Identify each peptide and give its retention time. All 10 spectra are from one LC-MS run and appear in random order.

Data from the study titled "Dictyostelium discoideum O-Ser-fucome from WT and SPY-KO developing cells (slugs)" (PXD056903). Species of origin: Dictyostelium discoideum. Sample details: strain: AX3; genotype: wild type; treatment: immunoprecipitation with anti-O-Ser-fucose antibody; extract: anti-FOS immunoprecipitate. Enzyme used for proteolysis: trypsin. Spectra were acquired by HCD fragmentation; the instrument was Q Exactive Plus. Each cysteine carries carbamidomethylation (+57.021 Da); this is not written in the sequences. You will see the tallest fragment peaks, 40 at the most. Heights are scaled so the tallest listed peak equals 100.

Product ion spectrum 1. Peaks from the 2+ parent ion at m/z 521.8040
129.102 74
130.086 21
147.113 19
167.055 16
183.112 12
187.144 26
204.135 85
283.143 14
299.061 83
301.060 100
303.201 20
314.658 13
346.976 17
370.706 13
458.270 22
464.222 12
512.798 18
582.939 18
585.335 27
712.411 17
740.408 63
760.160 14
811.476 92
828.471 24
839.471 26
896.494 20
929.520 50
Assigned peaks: y1 +K = 147.113, y2 +G = 204.135, y3 +V = 303.201, y6 +PGQ = 585.335, y8 +SR = 828.471, y9 +T = 929.520, b4 = 458.270, b7 +PGQ = 740.408, b7++ = 370.706, b8 +V = 839.471, b9 +G = 896.494, y1-H2O = 129.102, y1-NH3 = 130.086, a2 = 187.144, a7 = 712.411, a8 = 811.476, prec-H2O++ = 512.798
Rank 1: ITSRPGQVGK
Match probability: 99%
RT: 11.5 min

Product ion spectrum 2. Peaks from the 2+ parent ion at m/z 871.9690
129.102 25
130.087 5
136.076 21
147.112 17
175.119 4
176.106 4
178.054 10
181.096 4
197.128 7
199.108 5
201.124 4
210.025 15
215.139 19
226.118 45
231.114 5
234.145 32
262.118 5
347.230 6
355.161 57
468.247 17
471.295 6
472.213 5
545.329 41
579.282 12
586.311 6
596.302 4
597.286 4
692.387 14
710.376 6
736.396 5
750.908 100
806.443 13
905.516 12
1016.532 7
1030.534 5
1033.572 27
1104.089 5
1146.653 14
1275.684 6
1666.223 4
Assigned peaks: y1 +K = 147.112, y2 +S = 234.145, y3 +I = 347.230, y5 +PT = 545.329, y6 +F = 692.387, y7 +N = 806.443, y8 +V = 905.516, y9 +Q = 1033.572, y10 +I = 1146.653, y11 +E = 1275.684, y13++ +PQ = 750.908, b4 = 468.247, b5 +E = 597.286, b6 +I = 710.376, y1-H2O = 129.102, y1-NH3 = 130.087, y9-NH3 = 1016.532, b5-H2O = 579.282, a2 = 215.139, PT-H2O internal = 181.096, PT internal = 199.108, IS internal = 201.124, PQ internal = 226.118, NF internal = 262.118, PQE internal = 355.161, PQEIQ internal = 596.302
Rank 1: ELPQEIQVNFPTISK
Match probability: 99%
RT: 44.4 min

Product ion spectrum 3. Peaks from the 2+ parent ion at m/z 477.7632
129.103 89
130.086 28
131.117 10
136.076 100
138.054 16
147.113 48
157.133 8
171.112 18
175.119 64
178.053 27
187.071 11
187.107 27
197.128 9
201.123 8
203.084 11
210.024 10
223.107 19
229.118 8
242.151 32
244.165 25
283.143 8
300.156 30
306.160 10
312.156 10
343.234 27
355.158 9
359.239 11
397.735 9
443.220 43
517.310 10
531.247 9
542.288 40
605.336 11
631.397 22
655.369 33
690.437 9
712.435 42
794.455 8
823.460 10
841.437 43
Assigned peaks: y1 +R = 175.119, y2 +M = 306.160, y3 +H = 443.220, y4 +V = 542.288, y5 +L = 655.369, y7 +GE = 841.437, b2 +LG = 171.112, b3 +E = 300.156
Rank 1: LGELVHMR
Match probability: 99%
RT: 24.4 min

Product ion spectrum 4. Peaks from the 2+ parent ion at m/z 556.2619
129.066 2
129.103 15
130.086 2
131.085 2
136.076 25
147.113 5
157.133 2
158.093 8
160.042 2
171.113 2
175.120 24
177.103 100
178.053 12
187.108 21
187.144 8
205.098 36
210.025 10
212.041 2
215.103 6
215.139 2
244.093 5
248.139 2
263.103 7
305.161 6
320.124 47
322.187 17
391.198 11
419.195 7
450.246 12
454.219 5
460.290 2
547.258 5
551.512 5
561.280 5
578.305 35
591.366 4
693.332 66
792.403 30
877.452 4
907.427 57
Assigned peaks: y1 +R = 175.120, y2 +F = 322.187, y3 +Q = 450.246, y4 +Q = 578.305, y5 +D = 693.332, y6 +V = 792.403, y7 +D = 907.427, y7++ = 454.219, b2 +GF = 205.098, b3 +D = 320.124, b4 +V = 419.195, y1-NH3 = 158.093, y2-NH3 = 305.161, y4-NH3 = 561.280, a2 = 177.103, a4 = 391.198, prec-H2O++ = 547.258, DV-CO internal = 187.108, DV internal = 215.103, DQ internal = 244.093, FD internal = 263.103
Rank 1: GFDVDQQFR
Match probability: 99%
RT: 31.1 min

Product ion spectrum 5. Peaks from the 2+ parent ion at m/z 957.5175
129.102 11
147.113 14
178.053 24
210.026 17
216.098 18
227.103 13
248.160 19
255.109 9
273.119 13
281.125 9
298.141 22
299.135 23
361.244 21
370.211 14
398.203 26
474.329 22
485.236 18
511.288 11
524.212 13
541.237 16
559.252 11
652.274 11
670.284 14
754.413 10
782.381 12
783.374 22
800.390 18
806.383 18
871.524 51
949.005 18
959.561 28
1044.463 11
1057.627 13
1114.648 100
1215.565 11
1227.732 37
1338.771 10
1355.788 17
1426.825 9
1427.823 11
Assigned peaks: y1 +K = 147.113, y2 +T = 248.160, y3 +L = 361.244, y4 +I = 474.329, y8 = 871.524, y10 +VS = 1057.627, y11 +G = 1114.648, y12 +I = 1227.732, y13 +Q = 1355.788, y14 +A = 1426.825, b2 +TN = 216.098, b3 +G = 273.119, b6 +NTA = 559.252, b8 +QI = 800.390, y1-H2O = 129.102, y13-NH3 = 1338.771, b3-H2O = 255.109, b6-H2O = 541.237, b7-NH3 = 670.284, b8-H2O = 782.381, prec-NH3++ = 949.005, PSN-H2O internal = 281.125, PSN internal = 299.135, AQIG internal = 370.211, PSNV internal = 398.203, PSNVI internal = 511.288, y14 M+1 = 1427.823
Rank 1: TNGNTAQIGVSPSNVILTK
Match probability: 99%
RT: 34.5 min

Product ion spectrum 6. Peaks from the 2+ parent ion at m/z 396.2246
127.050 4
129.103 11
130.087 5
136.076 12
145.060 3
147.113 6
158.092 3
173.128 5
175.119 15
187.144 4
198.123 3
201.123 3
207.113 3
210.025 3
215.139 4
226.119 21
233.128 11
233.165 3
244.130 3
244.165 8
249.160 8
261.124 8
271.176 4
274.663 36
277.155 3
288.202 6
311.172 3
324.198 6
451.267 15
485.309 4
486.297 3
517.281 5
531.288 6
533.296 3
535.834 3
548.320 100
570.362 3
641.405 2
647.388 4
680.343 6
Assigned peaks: y1 +R = 175.119, y2 +I = 288.202, y3 +Y = 451.267, y4 +P = 548.320, y4++ = 274.663, y5 +V = 647.388, y5++ = 324.198, b2 +GS = 145.060, b3 +V = 244.130, y1-NH3 = 158.092, y2-NH3 = 271.176, y4-NH3 = 531.288, b2-H2O = 127.050, b3-H2O = 226.119, PY-CO internal = 233.128, YI-CO internal = 249.160, PY internal = 261.124, YI internal = 277.155, imm Y = 136.076
Rank 1: GSVPYIR
Match probability: 99%
RT: 24.2 min

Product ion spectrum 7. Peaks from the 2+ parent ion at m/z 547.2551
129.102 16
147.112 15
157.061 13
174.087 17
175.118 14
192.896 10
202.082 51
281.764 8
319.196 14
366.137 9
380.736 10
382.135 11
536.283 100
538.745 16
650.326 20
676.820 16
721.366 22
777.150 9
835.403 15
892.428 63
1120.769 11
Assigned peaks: y1 +R = 175.118, y4 +PTY = 536.283, y5 +N = 650.326, y6 +A = 721.366, y7 +N = 835.403, y8 +G = 892.428, b2 +NS = 202.082, a2 = 174.087, prec-NH3++ = 538.745
Rank 1: NSGNANPTYR
Match probability: 99%
RT: 12.3 min

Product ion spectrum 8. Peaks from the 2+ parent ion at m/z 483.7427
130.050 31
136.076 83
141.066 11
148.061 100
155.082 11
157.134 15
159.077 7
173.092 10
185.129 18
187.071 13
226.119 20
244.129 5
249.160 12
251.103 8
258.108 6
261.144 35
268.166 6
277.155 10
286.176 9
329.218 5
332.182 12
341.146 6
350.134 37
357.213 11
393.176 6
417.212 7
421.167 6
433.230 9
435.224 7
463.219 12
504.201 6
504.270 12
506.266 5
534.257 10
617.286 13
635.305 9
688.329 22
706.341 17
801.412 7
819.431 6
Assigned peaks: y1 +E = 148.061, y2 +L = 261.144, y3 +A = 332.182, y4 +T = 433.230, y5 +A = 504.270, b2 +AD = 187.071, b3 +Y = 350.134, b4 +I = 463.219, b5 +A = 534.257, b6 +T = 635.305, b7 +A = 706.341, b8 +L = 819.431, y1-H2O = 130.050, b7-H2O = 688.329, b8-H2O = 801.412, a2 = 159.077, a4 = 435.224, AT-H2O internal = 155.082, IA-CO internal = 157.134, AT internal = 173.092, IA internal = 185.129, ATA-H2O internal = 226.119, ATA internal = 244.129, YI-CO internal = 249.160, IAT-H2O internal = 268.166, YI internal = 277.155, IAT internal = 286.176, IATA internal = 357.213, imm Y = 136.076
Rank 1: ADYIATALE
Match probability: 99%
RT: 39.6 min

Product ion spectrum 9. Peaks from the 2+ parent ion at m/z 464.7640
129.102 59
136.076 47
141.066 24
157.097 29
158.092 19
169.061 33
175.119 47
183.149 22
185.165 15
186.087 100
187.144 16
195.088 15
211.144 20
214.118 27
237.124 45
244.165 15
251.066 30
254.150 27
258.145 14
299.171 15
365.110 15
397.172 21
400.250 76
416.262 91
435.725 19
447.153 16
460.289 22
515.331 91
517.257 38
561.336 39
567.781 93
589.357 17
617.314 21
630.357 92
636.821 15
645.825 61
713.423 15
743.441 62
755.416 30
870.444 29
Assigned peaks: y1 +R = 175.119, y4 +GLA = 416.262, y5 +V = 515.331, y6 +D = 630.357, y7 +L = 743.441, b2 +AN = 186.087, b3 +L = 299.171, b2-NH3 = 169.061, b4-NH3 = 397.172, a2 = 158.092
Rank 1: ANLDVGLAR
Match probability: 99%
RT: 27.1 min

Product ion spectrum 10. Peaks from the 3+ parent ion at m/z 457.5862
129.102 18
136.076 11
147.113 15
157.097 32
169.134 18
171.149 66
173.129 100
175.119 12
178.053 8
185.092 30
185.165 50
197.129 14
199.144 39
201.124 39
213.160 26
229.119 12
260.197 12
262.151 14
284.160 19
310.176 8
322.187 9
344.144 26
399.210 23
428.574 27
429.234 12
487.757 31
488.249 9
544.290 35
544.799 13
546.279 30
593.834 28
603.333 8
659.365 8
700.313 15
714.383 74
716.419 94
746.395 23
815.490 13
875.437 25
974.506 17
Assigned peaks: y1 +R = 175.119, y2 +S = 262.151, y3 +H = 399.210, y4 +F = 546.279, y5 +I = 659.365, y6 +S = 746.395, y7 +E = 875.437, y8 +V = 974.506, y8++ = 487.757, y10++ +VI = 593.834, y11+++ +P = 428.574, b2 +SP = 185.092, b3 +V = 284.160, a2 = 157.097, IVES internal = 429.234
Rank 1: SPVIVESIFHSR
Match probability: 99%
RT: 36.3 min